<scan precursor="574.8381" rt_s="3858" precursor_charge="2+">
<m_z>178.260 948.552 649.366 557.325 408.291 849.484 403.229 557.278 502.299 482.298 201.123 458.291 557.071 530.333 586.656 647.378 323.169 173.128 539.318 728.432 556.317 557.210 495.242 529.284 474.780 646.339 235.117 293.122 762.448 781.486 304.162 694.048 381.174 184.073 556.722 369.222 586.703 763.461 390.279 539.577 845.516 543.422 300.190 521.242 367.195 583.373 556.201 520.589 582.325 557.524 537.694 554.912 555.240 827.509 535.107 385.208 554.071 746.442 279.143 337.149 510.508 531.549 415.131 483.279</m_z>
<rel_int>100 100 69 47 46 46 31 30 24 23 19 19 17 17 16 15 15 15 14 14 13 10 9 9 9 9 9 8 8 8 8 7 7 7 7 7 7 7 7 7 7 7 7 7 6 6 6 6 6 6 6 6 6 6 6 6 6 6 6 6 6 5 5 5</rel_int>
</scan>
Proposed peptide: TVVSLFVVER (0.99)
Theoretical neutral mass: 1147.6601 Da
Precursor mass error: +1.3 ppm
Share of listed intensity explained: 41%
Bonds covered: 7 of 9
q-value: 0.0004
Protein match: Solute carrier family 2, facilitated glucose transporter member 1 (SLC2A1, P11166)
Residues the ladder does not order: T1-V2, E9-R10
Assigned peaks: 948.552: y8; 649.366: y5; 849.484: y7; 403.229: y3; 502.299: y4; 482.298: b5-H2O; 201.123: b2; 647.378: b6; 173.128: a2; 728.432: b7-H2O; 474.780: y8^2; 762.448: y6; 304.162: y2; 845.516: b8; 300.190: b3; 827.509: b8-H2O; 746.442: b7

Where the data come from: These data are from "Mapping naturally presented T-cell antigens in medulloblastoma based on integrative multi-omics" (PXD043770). The sample analysed here came from Homo sapiens. Recorded for this sample: material: brain tumor tissue; clinical group: medulloblastoma; extract: HLA class I immunoprecipitation (W6/32). The peptides were analyzed without enzymatic digestion. Run on Orbitrap Fusion Lumos, fragmented with CID.